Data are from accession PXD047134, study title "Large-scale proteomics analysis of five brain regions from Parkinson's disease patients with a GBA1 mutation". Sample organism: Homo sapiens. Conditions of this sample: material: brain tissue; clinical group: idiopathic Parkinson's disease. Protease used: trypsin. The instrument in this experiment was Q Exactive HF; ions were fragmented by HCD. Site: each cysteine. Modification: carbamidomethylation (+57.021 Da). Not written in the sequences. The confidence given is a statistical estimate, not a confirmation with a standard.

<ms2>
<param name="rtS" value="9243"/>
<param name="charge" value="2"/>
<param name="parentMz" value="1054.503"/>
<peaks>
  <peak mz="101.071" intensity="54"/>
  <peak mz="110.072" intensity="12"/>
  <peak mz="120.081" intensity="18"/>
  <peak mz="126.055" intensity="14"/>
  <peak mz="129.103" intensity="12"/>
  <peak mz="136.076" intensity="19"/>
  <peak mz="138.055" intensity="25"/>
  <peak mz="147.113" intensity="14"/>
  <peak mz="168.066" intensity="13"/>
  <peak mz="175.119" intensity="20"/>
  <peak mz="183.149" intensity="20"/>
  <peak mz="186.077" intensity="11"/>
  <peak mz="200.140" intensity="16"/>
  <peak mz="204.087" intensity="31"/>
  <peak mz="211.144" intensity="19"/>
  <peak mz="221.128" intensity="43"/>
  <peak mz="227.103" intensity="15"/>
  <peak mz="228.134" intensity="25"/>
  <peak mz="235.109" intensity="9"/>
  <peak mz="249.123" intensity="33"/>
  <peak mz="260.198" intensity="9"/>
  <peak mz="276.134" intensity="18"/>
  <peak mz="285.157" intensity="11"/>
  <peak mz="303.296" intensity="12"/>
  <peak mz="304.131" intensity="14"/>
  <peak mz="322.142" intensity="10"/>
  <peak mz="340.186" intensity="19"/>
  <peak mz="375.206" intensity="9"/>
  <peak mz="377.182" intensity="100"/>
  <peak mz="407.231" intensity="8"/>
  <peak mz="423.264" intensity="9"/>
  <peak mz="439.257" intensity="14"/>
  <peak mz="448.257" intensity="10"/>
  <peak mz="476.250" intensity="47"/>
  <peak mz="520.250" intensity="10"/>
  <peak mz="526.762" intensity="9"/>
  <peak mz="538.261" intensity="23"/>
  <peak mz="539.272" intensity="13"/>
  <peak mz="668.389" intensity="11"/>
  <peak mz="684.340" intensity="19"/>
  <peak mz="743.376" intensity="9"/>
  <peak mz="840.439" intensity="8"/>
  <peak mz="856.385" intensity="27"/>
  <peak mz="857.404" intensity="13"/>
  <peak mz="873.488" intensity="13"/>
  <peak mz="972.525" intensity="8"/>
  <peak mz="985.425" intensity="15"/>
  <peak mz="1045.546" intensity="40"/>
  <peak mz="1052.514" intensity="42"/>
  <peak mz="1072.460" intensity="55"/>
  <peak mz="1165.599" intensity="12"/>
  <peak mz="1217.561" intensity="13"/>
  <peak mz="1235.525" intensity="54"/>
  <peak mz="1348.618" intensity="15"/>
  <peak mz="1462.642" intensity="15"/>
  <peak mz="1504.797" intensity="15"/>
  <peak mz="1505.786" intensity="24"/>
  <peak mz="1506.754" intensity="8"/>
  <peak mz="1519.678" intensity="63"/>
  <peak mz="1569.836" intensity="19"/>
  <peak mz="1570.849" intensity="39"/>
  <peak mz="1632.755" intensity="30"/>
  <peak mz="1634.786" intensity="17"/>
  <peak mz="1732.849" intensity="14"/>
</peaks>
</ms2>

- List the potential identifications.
  TFQVLGNLYSEGDCTYLK (prob. 99%)

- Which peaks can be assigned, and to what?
  147.11 y_1, 260.20 y_2, 423.26 y_3, 684.34 y_5, 856.39 y_7, 985.43 y_8, 1072.46 y_9, 1235.53 y_10, 1348.62 y_11, 1462.64 y_12, 1519.68 y_13, 1632.76 y_14, 249.12 b_2, 377.18 b_3, 476.25 b_4, 873.49 b_8, 129.10 y_1-H2O, 857.40 y_15-H2O++, 743.38 b_7-NH3, 221.13 a_2, 448.26 a_4, 200.14 internal QV-CO, 228.13 internal QV, 276.13 internal FQ, 285.16 internal LGN, 375.21 internal FQV, 101.07 immonium Q, 120.08 immonium F, 136.08 immonium Y

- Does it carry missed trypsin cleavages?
  The peptide contains none.

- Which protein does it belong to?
  Methylcrotonoyl-CoA carboxylase subunit alpha, mitochondrial (MCCC1, Q96RQ3), residues 582 to 599.

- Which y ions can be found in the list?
  y1, y2, y3, y5, y7, y8, y9, y10, y11, y12, y13 and y14.

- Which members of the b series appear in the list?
  b2, b3, b4 and b8.